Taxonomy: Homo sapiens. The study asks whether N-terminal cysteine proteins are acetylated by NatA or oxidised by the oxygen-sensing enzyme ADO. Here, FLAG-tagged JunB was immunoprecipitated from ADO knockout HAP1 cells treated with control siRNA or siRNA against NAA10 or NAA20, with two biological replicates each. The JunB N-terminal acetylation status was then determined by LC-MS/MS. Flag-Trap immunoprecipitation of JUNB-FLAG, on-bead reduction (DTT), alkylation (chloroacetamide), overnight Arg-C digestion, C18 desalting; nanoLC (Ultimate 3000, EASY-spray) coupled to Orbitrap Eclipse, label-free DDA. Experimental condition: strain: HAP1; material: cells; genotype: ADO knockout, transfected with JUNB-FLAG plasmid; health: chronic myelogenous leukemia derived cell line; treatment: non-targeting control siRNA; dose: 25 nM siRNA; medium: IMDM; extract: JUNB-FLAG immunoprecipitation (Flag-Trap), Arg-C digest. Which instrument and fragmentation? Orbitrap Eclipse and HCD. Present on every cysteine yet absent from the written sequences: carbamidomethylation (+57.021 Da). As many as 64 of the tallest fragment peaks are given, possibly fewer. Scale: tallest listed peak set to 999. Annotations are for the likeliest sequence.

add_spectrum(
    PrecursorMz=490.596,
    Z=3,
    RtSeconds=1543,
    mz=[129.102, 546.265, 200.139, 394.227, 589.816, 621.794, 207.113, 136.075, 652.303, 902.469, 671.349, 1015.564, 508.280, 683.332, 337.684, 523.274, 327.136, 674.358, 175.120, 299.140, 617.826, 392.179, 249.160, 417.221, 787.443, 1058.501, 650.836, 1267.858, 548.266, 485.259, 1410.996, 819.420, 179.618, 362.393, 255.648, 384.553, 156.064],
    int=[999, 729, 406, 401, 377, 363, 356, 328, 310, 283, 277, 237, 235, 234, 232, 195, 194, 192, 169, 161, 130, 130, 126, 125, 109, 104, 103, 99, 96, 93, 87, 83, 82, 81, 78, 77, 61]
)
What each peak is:
m/z 546.265: y4+
m/z 394.227: y6++
m/z 589.816: y9++
m/z 136.075: imm. Y
m/z 902.469: y7+
m/z 671.349: y10++
m/z 1015.564: y8+
m/z 508.280: y8++
m/z 683.332: b5+
m/z 337.684: y5++
m/z 327.136: int. YY
m/z 674.358: y5+
m/z 175.120: y1+
m/z 299.140: int. YY-CO
m/z 417.221: y3+
m/z 787.443: y6+
Matches:
1. KYYLDLKENQR | firm, 99%
Modifications: none | Elemental formula: C66H104N18O20 | Calculated mass: 1468.7674 Da | Matched intensity: 51% | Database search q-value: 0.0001 | Residues whose order the peaks leave open: N9-Q10